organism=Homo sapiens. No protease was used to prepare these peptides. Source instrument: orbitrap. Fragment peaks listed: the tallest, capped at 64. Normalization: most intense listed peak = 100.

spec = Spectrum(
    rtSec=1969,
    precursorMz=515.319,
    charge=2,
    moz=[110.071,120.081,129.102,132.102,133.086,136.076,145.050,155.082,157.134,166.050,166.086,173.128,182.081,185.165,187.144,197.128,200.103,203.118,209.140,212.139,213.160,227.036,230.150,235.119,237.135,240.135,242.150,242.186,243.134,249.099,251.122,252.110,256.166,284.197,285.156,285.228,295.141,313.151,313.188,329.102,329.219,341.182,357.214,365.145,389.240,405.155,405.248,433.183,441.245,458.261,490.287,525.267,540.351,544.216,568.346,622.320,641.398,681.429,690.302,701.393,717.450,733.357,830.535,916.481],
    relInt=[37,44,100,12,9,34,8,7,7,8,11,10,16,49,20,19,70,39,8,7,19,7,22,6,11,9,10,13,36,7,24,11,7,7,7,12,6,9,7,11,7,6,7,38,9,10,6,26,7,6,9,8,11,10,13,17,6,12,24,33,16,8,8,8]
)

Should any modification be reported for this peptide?
No, none.

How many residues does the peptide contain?
Number of residues: 9.

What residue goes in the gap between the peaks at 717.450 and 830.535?
The difference is 113.085, which corresponds to leucine or isoleucine (L/I), residue mass 113.084.

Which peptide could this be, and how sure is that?
AQIKVTKEL
Reliability: confident

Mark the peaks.
ion	m/z
y1	132.102
b2	200.103
b4-18^2	212.139
y4-17^2	237.135
y2-18	243.134
b3	313.188
y3	389.240
y4	490.287
b5	540.351
b6	641.398
y6	717.450
y7	830.535